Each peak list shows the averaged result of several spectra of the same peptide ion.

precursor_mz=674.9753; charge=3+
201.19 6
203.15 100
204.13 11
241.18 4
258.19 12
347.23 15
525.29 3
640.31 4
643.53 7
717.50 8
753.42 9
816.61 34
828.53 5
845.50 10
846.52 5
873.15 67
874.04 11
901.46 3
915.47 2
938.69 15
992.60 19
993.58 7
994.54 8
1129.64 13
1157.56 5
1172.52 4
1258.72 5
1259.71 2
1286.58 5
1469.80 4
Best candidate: FMLDEEEHFQEQLAEK
Probability: 0.99
Modifications: none; Formula: C89H131N21O31S; Calculated mass: 2021.9041 Da; Bonds covered: 9 of 15; Residues the ladder does not order: D4-E6, E11-L13, A14-K16
Ions assigned: y14 2+ at 873.15 | y13 2+ at 816.61 | y8 at 992.60 | y3 at 347.23 | y15 2+ at 938.69 | y9 at 1129.64 | y2-H2O at 258.19 | y7 at 845.50 | y6 at 717.50 | y8 13C at 993.58 | y7-NH3 at 828.53 | y10 at 1258.72 | y7 13C at 846.52 | y10 13C at 1259.71

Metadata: Taxon: Zea mays. How were the ions fragmented? By HCD. The fragment scans are low resolution (about ±0.5 m/z).